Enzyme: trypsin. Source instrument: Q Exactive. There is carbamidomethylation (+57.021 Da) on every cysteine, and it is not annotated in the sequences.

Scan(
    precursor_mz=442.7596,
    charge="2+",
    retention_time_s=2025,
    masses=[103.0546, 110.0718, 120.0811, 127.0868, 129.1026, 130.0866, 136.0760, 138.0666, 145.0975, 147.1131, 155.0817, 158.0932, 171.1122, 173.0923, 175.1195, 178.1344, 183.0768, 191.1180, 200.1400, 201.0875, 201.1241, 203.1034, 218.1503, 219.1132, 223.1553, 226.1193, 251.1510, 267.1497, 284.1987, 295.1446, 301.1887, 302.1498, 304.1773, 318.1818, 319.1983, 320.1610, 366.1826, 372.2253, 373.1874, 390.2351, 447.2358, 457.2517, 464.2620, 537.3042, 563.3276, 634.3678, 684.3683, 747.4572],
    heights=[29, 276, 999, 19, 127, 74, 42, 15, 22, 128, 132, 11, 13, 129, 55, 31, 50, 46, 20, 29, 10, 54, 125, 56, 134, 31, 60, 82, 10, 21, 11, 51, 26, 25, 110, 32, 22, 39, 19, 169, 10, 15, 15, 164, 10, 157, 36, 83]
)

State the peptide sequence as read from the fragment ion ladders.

Converting the precursor at m/z 442.7596 (2+) to neutral mass gives 883.505 Da.

y ladder, read from the C-terminal end, beginning with water plus a proton (19.018):
y1 175.1195: +156.1017 = R
y? 464.2620: +289.1425 = a gap, left open
y? 563.3276: +99.0656 = V
y? 634.3678: +71.0402 = A
y? 747.4572: +113.0894 = L/I
Between the last y ion and the whole peptide (MH+): 137.05 = H

Combined: HLAV[289.1425]R. These steps give only the mass of each gap. Leu and Ile weigh the same, so both are written L.

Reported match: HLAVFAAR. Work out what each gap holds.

289.1425: FAA, 289.143 by calculation
The whole peptide comes to 883.503 Da, against 883.505 measured.

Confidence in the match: 99%
Annotation: 175.12 (y(1) +R), 464.26 (y(4) +FAA), 563.33 (y(5) +V), 634.37 (y(6) +A), 747.46 (y(7) +L), 251.15 (b(2) +HL), 158.09 (y(1)-NH3), 447.24 (y(4)-NH3), 304.18 (b(3)-H2O), 223.16 (a(2)), 171.11 (internal-AV), 191.12 (internal-FA-CO), 219.11 (internal-FA), 284.20 (internal-LAV), 318.18 (internal-AVF), 110.07 (imm. H), 120.08 (imm. F)
Likely interfering peptide: EAFFATAK (2+, m/z 442.73): 147.11 (y(1)), 201.09 (b(2)), 218.15 (y(2)), 319.20 (y(3)), 390.24 (y(4)), 537.30 (y(5)), 684.37 (y(6))